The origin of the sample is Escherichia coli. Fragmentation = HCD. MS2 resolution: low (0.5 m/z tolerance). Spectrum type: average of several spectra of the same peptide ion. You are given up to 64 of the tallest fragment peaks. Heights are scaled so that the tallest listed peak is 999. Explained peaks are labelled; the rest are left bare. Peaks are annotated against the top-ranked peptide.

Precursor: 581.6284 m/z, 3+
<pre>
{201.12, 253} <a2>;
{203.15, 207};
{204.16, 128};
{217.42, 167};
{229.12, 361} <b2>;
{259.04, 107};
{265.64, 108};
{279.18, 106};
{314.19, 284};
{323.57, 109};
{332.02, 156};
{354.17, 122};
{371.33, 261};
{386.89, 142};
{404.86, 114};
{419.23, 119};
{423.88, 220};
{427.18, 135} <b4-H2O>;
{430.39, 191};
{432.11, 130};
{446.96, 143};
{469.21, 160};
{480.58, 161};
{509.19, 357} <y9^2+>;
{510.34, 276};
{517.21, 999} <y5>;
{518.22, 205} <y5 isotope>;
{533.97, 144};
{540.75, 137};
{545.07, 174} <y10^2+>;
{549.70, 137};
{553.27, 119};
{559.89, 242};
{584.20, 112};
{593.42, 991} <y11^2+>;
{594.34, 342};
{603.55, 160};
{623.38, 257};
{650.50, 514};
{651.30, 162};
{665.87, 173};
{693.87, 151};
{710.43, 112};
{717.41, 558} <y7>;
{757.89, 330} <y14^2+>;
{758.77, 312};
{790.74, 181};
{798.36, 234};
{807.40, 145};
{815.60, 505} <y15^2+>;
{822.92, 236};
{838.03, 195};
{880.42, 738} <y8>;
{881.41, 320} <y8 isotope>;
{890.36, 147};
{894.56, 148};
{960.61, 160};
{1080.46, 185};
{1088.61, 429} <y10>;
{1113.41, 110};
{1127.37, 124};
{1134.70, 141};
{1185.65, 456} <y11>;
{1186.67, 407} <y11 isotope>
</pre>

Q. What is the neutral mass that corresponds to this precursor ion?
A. Applying (m/z − 1.00728) × 3 yields 1741.863 Da.

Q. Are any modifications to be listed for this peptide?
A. No, none to report.

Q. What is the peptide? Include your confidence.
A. LDSELPAHYTVPTGSR, probability 99%

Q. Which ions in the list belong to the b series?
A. b2.

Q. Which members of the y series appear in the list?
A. y5, y7, y8, y9, y10, y11, y14 and y15.